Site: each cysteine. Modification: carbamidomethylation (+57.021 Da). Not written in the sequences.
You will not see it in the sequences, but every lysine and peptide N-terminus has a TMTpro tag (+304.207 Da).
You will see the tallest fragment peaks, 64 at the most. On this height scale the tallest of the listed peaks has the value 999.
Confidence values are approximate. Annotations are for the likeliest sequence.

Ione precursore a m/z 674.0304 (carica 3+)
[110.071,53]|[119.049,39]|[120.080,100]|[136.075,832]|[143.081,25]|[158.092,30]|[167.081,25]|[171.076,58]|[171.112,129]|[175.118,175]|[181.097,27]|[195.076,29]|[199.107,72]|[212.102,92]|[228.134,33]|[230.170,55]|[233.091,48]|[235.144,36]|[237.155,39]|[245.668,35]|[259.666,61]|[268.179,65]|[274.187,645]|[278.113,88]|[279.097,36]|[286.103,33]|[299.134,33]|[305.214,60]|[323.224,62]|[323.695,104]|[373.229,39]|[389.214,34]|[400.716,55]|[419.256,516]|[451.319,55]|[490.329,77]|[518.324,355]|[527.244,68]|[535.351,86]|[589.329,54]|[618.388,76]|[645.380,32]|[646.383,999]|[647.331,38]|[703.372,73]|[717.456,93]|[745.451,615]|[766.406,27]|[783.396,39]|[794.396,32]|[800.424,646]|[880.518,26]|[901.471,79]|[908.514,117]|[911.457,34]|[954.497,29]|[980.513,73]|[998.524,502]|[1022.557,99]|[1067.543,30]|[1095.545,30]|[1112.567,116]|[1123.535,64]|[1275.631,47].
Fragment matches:
- y1, 175.118
- y2, 274.187
- y3, 389.214
- y5, 589.329
- y6, 703.372
- y7, 800.424
- y7²⁺, 400.716
- y8, 901.471
- y9, 998.524
- y10, 1112.567
- y11, 1275.631
- b1, 419.256
- b2, 518.324
- b3, 646.383
- b4, 745.451
- b5, 908.514
- b6, 1022.557
- y1-NH3, 158.092
- y7-NH3, 783.396
- y9-H2O, 980.513
- y10-NH3, 1095.545
- a2, 490.329
- a3, 618.388
- a4, 717.456
- a5, 880.518
- PT-CO internal, 171.112
- PT-H2O internal, 181.097
- PT internal, 199.107
- NP internal, 212.102
- VQ internal, 228.134
- YN internal, 278.113
- PNS internal, 299.134
- PNSLD internal, 527.244
- imm Y, 136.075
- tag ion, 305.214
Shortlist: {"NVQVYNPTPNSLDVR": "near certain"}
Chemical formula: C82[13C]7H143N23[15N]2O28 | Precursor mass error: -0.8 ppm | Bond coverage: 13 of 14 | Protein: Collagen alpha-1(XII) chain (COL12A1, Q99715) | Protein positions: 1939-1953 | Precursor neutral mass: 2019.069 Da

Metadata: Taxon: Homo sapiens. enzyme=trypsin. The mass spectrometer used was Orbitrap Exploris 480, with HCD as the fragmentation method.